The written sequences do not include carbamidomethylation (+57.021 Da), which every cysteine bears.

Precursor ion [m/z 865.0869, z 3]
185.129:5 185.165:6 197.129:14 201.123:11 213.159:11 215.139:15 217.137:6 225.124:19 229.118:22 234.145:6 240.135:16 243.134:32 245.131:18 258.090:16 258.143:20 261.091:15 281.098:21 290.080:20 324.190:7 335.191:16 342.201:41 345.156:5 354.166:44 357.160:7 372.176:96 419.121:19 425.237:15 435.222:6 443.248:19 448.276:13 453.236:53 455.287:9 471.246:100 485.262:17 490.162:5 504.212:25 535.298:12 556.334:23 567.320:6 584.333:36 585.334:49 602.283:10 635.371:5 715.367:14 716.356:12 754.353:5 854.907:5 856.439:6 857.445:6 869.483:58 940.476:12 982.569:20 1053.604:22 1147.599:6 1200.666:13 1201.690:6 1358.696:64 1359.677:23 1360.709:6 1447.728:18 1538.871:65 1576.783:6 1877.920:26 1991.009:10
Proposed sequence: LACEELGLMESCFALGNLHLTSK (confidence 0.99)
Chemical formula: C111H181N29O36S3; Calculated monoisotopic mass: 2592.2386 Da; Protein's organism: Nematostella vectensis; Observed mass: 2592.239 Da; Stretches of unproven order: L1-A2, G7-M9, G16-L18, S22-K23
Annotated peaks:
- 185.129: b2
- 234.145: y2
- 335.191: y3
- 345.156: b3
- 354.166: EEL-H2O internal
- 372.176: EEL internal
- 419.121: CEE internal
- 448.276: y4
- 490.162: ACEE internal
- 567.320: y5-H2O
- 585.334: y5
- 715.367: y13-H2O(2+)
- 869.483: y8
- 982.569: y9
- 1053.604: y10
- 1200.666: y11
- 1360.709: y12
- 1447.728: y13
- 1576.783: y14
- 1877.920: y17
- 1991.009: y18

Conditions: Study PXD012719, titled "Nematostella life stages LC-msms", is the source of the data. Sample species: Nematostella vectensis. Protein digestion was performed with trypsin. MS/MS acquired on Q Exactive. These are deconvoluted peaks, so an ion of higher charge, the precursor included, can appear at its 1+ m/z.